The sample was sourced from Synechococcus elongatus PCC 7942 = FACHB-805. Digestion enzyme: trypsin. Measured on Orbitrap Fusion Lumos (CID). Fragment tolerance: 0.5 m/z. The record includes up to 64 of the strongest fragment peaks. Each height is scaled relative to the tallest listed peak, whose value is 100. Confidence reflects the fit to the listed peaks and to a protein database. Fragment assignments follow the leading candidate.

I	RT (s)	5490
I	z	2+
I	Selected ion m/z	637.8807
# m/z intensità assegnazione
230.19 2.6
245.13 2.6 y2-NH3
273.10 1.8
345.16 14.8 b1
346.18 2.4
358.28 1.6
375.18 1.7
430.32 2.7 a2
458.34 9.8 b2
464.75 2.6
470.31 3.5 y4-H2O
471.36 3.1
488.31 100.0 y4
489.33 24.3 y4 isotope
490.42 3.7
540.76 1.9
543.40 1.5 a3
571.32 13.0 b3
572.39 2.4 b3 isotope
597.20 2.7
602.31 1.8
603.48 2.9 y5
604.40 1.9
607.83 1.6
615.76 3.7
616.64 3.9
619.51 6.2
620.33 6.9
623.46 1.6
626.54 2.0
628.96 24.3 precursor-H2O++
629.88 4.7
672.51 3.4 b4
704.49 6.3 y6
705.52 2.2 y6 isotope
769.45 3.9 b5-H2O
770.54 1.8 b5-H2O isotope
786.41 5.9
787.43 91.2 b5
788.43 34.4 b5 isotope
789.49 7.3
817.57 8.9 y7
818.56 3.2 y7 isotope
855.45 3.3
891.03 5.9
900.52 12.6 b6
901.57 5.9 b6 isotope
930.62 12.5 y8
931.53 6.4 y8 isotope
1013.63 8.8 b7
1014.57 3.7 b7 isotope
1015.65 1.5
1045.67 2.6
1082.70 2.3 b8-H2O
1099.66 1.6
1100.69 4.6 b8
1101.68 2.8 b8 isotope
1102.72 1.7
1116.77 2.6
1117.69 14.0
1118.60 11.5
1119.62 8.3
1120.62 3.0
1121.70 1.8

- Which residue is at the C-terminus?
  R (arginine).

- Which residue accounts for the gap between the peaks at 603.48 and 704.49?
  The gap is 101.01, which matches threonine (T), residue mass 101.05.

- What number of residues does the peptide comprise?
  9 residues in total.

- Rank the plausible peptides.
  (+229.16)-DLLTDLLSR
Conf.: firm, 99%